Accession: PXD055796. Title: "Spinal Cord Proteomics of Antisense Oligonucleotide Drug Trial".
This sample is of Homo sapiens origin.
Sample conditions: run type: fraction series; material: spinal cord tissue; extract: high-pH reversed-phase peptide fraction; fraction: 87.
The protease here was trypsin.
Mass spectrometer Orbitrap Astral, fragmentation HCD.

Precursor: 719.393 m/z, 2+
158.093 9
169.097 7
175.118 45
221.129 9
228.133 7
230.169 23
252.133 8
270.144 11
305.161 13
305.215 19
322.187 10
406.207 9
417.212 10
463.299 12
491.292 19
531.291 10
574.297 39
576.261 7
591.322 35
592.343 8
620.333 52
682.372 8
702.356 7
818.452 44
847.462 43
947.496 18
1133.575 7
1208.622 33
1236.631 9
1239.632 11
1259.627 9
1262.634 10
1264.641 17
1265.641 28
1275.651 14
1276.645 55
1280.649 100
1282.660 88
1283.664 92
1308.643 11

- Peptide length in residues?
  Residues: 9.

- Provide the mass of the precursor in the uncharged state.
  Computed: 1436.771 Da. Method: (m/z − 1.00728) × 2.

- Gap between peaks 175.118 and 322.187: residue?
  Between the peaks lies a gap of 147.069, matching phenylalanine (F), for which the residue mass is 147.068.

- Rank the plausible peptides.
  [TMTpro]-WEVQPATFR [almost certain, 99%]

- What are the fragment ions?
  y1-NH3+ (158.093), y1+ (175.118), internal PAT-H2O (252.133), internal PAT (270.144), y2-NH3+ (305.161), whole tag (305.215), y2+ (322.187), y3-NH3+ (406.207), internal PATF (417.212), a1+ (463.299), b1+ (491.292), y5-NH3+ (574.297), y5+ (591.322), a2+ (592.343), b2+ (620.333), y6-NH3+ (702.356), y7+ (818.452), b4+ (847.462), y8+ (947.496)

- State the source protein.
  Biglycan (BGN, P21810), residues 345 to 353.

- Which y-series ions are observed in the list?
  y1, y2, y5, y7 and y8.

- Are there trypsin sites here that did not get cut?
  Count: 0.

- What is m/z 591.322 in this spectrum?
  The signal at m/z 591.322 corresponds to y5+, namely the last 5 residues (PATFR), charge 1+.